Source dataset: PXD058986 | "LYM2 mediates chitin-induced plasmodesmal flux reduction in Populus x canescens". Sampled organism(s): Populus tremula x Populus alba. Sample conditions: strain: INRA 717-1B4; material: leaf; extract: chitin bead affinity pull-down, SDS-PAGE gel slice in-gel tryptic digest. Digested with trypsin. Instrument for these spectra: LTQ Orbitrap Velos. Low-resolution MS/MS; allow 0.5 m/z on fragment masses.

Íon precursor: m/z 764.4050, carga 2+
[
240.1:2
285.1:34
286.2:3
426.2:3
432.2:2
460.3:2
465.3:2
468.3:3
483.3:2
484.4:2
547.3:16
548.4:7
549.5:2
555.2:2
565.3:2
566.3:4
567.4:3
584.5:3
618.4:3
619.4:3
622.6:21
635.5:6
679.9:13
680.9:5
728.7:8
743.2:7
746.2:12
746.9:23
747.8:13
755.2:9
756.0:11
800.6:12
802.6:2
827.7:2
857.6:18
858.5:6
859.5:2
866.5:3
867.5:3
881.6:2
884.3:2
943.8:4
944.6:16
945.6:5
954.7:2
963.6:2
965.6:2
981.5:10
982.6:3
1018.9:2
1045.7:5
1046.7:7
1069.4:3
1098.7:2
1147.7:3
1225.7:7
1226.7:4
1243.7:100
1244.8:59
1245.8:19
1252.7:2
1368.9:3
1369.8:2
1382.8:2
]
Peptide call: (cam)-INPTTSGPGVSALEK, probability 65%; another sequence or form, probability 35%
Measured neutral mass: 1526.795 Da
Identified fragments:
[
240.1:2 <?>
285.1:34 <b2>
286.2:3 <?>
426.2:3 <?>
432.2:2 <?>
460.3:2 <y4>
465.3:2 <b4-18>
468.3:3 <?>
483.3:2 <b4>
484.4:2 <?>
547.3:16 <y5>
548.4:7 <y5 iso1>
549.5:2 <?>
555.2:2 <?>
565.3:2 <?>
566.3:4 <b5-18>
567.4:3 <?>
584.5:3 <b5>
618.4:3 <?>
619.4:3 <?>
622.6:21 <y13^2+>
635.5:6 <?>
679.9:13 <?>
680.9:5 <?>
728.7:8 <b7>
743.2:7 <?>
746.2:12 <?>
746.9:23 <?>
747.8:13 <?>
755.2:9 <precursor-18^2+>
756.0:11 <?>
800.6:12 <y8>
802.6:2 <?>
827.7:2 <?>
857.6:18 <y9>
858.5:6 <y9 iso1>
859.5:2 <?>
866.5:3 <?>
867.5:3 <?>
881.6:2 <?>
884.3:2 <?>
943.8:4 <?>
944.6:16 <y10>
945.6:5 <y10 iso1>
954.7:2 <?>
963.6:2 <b10-18>
965.6:2 <?>
981.5:10 <b10>
982.6:3 <b10 iso1>
1018.9:2 <?>
1045.7:5 <y11>
1046.7:7 <?>
1069.4:3 <?>
1098.7:2 <?>
1147.7:3 <?>
1225.7:7 <y13-18>
1226.7:4 <?>
1243.7:100 <y13>
1244.8:59 <y13 iso1>
1245.8:19 <?>
1252.7:2 <b13>
1368.9:3 <?>
1369.8:2 <?>
1382.8:2 <?>
]